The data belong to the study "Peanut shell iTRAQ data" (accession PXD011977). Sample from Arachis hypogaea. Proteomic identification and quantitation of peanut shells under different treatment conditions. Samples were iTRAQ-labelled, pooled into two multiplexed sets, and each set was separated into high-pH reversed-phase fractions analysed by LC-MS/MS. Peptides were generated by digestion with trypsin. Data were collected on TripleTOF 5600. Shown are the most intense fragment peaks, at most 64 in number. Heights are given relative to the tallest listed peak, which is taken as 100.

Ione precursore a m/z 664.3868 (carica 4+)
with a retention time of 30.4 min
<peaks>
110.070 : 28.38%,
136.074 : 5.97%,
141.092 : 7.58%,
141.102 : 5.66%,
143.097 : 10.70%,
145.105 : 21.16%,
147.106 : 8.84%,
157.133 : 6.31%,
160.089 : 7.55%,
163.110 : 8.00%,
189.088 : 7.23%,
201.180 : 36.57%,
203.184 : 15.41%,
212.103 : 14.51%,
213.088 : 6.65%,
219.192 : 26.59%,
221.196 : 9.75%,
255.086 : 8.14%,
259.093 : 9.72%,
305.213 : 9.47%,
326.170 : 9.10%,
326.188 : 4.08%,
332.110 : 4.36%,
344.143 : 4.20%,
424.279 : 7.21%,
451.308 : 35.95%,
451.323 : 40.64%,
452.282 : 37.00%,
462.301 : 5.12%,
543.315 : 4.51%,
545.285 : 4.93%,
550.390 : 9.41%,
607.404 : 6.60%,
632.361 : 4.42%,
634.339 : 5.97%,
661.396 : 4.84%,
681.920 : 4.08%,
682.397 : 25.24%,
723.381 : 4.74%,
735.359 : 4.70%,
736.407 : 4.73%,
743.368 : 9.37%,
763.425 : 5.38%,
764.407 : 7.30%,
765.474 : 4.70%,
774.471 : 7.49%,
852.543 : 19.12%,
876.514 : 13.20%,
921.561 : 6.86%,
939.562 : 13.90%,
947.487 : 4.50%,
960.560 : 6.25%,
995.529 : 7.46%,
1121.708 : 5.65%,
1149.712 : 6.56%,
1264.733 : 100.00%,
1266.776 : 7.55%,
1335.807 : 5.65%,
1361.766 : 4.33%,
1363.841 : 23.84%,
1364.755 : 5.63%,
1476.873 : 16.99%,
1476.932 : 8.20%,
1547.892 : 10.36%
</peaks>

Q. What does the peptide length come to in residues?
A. A total of 17 residues.

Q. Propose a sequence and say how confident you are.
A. [+304.2054]-K[+304.2054]DSPLDVIAINDTGGVK[+304.2054] (prob. 0.99)

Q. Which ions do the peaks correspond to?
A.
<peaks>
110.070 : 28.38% ?,
136.074 : 5.97% ?,
141.092 : 7.58% ?,
141.102 : 5.66% ?,
143.097 : 10.70% ?,
145.105 : 21.16% ?,
147.106 : 8.84% ?,
157.133 : 6.31% ?,
160.089 : 7.55% ?,
163.110 : 8.00% ?,
189.088 : 7.23% ?,
201.180 : 36.57% ?,
203.184 : 15.41% ?,
212.103 : 14.51% ?,
213.088 : 6.65% ?,
219.192 : 26.59% ?,
221.196 : 9.75% ?,
255.086 : 8.14% ?,
259.093 : 9.72% ?,
305.213 : 9.47% cleaved tag,
326.170 : 9.10% int PLD,
326.188 : 4.08% ?,
332.110 : 4.36% ?,
344.143 : 4.20% ?,
424.279 : 7.21% ?,
451.308 : 35.95% ?,
451.323 : 40.64% y1,
452.282 : 37.00% ?,
462.301 : 5.12% ?,
543.315 : 4.51% ?,
545.285 : 4.93% ?,
550.390 : 9.41% y2,
607.404 : 6.60% y3,
632.361 : 4.42% ?,
634.339 : 5.97% ?,
661.396 : 4.84% ?,
681.920 : 4.08% ?,
682.397 : 25.24% b7++,
723.381 : 4.74% ?,
735.359 : 4.70% ?,
736.407 : 4.73% ?,
743.368 : 9.37% ?,
763.425 : 5.38% ?,
764.407 : 7.30% ?,
765.474 : 4.70% y5,
774.471 : 7.49% b9++,
852.543 : 19.12% b2,
876.514 : 13.20% ?,
921.561 : 6.86% b3-H2O,
939.562 : 13.90% b3,
947.487 : 4.50% ?,
960.560 : 6.25% ?,
995.529 : 7.46% ?,
1121.708 : 5.65% a5,
1149.712 : 6.56% b5,
1264.733 : 100.00% b6,
1266.776 : 7.55% ?,
1335.807 : 5.65% ?,
1361.766 : 4.33% ?,
1363.841 : 23.84% ?,
1364.755 : 5.63% ?,
1476.873 : 16.99% b8,
1476.932 : 8.20% ?,
1547.892 : 10.36% ?
</peaks>

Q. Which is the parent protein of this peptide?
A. Glyceraldehyde-3-phosphate dehydrogenase (F8UX79), residues 93 to 109; the same sequence is also encoded elsewhere (other genes: 1).

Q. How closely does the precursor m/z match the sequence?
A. The theoretical m/z is 664.3927, which gives an error of -8.9 ppm.

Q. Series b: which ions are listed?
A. b2, b3, b5, b6, b7, b8 and b9.